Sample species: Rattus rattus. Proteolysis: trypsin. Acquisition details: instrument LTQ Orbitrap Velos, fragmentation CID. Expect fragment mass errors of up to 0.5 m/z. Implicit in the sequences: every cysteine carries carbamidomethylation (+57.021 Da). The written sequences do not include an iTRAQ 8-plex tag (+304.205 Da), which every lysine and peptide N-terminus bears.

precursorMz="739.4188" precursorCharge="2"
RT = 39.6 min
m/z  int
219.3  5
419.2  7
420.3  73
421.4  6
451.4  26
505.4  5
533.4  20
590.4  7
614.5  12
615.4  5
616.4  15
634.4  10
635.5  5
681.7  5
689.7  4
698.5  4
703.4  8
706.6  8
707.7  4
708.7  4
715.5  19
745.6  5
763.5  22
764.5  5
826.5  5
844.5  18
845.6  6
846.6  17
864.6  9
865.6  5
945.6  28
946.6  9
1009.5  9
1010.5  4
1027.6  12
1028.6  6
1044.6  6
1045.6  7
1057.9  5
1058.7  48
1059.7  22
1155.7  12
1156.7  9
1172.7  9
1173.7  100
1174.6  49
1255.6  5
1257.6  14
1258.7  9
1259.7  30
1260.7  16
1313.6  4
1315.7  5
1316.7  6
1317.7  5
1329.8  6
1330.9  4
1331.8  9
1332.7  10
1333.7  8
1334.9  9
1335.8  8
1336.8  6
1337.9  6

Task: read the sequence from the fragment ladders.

Taking the precursor at m/z 739.4188 with its charge of 2+, we get a neutral mass of 1476.823 Da.

The y series goes from the C-terminus, and its starting value is water plus a proton (19.018):
y1 451.4: +432.4 = K(+304.21)
y2 614.5: +163.1 = Y
y3 715.5: +101.0 = T
y4 844.5: +129.0 = E
y5 945.6: +101.1 = T
y6 1058.7: +113.1 = L/I
MH+ exceeds the last y ion by 419.1, corresponding to D with the terminal +304.21

b fragments, read from the N-terminus, starting with one proton (1.007):
b1 420.3: +419.3 = D with the terminal +304.21
b2 533.4: +113.1 = L/I
b3 634.4: +101.0 = T
b4 763.5: +129.1 = E
b5 864.6: +101.1 = T
b6 1027.6: +163.0 = Y
From: last b ion; to: whole peptide (MH+ - H2O); difference: 432.2 = K(+304.21)

The peptide DLTETYK is the match, with a theoretical mass of 1476.829 Da. These steps cannot tell L from I.

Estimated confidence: firm, 99%
Peak labels:
* 420.3 = b1
* 1058.7 = y6
* 945.6 = y5
* 451.4 = y1
* 763.5 = b4
* 1059.7 = y6 iso1
* 533.4 = b2
* 715.5 = y3
* 844.5 = y4
* 846.6 = b5-H2O
* 616.4 = b3-H2O
* 614.5 = y2
* 1027.6 = b6
* 634.4 = b3
* 1009.5 = b6-H2O
* 864.6 = b5
* 946.6 = y5 iso1
* 845.6 = y4 iso1
* 421.4 = b1 iso1
* 1028.6 = b6 iso1
* 826.5 = y4-H2O
* 745.6 = b4-H2O
* 635.5 = b3 iso1
* 865.6 = b5 iso1
* 505.4 = a2
* 764.5 = b4 iso1
* 615.4 = y2 iso1
* 1010.5 = b6-H2O iso1
* 698.5 = y3-NH3